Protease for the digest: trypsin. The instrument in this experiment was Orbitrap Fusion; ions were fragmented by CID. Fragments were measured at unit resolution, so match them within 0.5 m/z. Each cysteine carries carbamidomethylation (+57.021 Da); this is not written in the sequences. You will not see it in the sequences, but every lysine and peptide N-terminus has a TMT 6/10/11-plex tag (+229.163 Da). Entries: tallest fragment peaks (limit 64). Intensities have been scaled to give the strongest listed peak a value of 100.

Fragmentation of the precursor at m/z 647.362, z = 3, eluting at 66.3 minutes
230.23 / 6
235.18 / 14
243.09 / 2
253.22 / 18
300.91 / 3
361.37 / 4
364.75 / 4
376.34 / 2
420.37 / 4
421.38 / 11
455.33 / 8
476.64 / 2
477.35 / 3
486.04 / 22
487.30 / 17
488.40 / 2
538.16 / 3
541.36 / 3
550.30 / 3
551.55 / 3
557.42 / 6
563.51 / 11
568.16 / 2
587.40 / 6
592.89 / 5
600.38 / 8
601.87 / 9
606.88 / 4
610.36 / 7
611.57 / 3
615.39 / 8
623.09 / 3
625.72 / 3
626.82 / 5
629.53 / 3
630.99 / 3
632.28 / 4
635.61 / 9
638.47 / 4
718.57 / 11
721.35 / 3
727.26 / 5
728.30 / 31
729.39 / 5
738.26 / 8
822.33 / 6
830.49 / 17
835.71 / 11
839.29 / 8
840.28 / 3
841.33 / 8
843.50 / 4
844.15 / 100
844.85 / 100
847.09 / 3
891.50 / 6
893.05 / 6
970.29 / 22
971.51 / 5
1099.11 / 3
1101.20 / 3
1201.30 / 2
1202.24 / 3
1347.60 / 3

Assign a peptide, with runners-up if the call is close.
  AADLQLEMTQKPH (confidence 99%)

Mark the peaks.
235.18 is y2-H2O or b3-H2O++, 253.22 is y2, 421.38 is b6++, 486.04 is b7++ or y6++, 487.30 is b3, 488.40 is b3 iso1, 550.30 is y7++, 600.38 is b4, 601.87 is b9++, 606.88 is y8++, 610.36 is y3, 718.57 is y10-H2O++, 721.35 is y4-NH3, 727.26 is y10++, 728.30 is b5, 729.39 is b5 iso1, 738.26 is y4, 822.33 is y5-NH3, 835.71 is b11-H2O++ or b11-NH3++, 839.29 is y5, 840.28 is y5 iso1, 841.33 is b6, 844.15 is b11++, 893.05 is b12++, 970.29 is y6 or b7

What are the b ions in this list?
b3, b4, b5, b6, b9, b11 and b12.

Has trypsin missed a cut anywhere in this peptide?
Zero missed sites.

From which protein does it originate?
Branched-chain-amino-acid aminotransferase, mitochondrial (BCAT2, O15382), residues 34 to 46.